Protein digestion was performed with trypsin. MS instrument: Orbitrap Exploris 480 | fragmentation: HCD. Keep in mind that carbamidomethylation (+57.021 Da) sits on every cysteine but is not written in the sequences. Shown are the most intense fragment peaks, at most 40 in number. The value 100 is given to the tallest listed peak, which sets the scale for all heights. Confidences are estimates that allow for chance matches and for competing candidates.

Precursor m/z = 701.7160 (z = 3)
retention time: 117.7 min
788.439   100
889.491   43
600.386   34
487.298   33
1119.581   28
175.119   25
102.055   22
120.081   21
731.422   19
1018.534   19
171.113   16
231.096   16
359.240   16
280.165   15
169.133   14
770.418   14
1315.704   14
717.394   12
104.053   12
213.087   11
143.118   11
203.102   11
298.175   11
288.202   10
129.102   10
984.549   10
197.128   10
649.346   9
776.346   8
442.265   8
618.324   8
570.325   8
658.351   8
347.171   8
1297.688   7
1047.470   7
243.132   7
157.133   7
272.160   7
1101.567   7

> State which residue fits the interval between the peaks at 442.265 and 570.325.
Between the peaks lies a gap of 128.060, matching glutamine (Q), for which the residue mass is 128.059.

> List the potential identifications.
VATGIQFAPVTETGMLQAIR
Conf.: very high, 99%
Next best: -

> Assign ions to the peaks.
889.49 = y8; 600.39 = y5; 487.30 = y4; 1119.58 = y10; 175.12 = y1; 102.06 = imm. E; 120.08 = imm. F; 731.42 = y6; 1018.53 = y9; 171.11 = b2; 231.10 = int TE; 359.24 = y3; 280.17 = int PVT-H2O; 169.13 = int PV-CO; 770.42 = b8-H2O; 717.39 = b7; 104.05 = imm. M; 213.09 = int TE-H2O; 143.12 = a2; 203.10 = int TE-CO; 298.18 = int PVT; 288.20 = y2; 984.55 = b10; 197.13 = int PV; 649.35 = y12-H2O++; 442.27 = b5; 570.33 = b6; 658.35 = y12++; 347.17 = int QFA; 1297.69 = b13-H2O; 272.16 = b3; 1101.57 = y10-H2O

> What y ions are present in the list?
y1, y2, y3, y4, y5, y6, y8, y9, y10 and y12.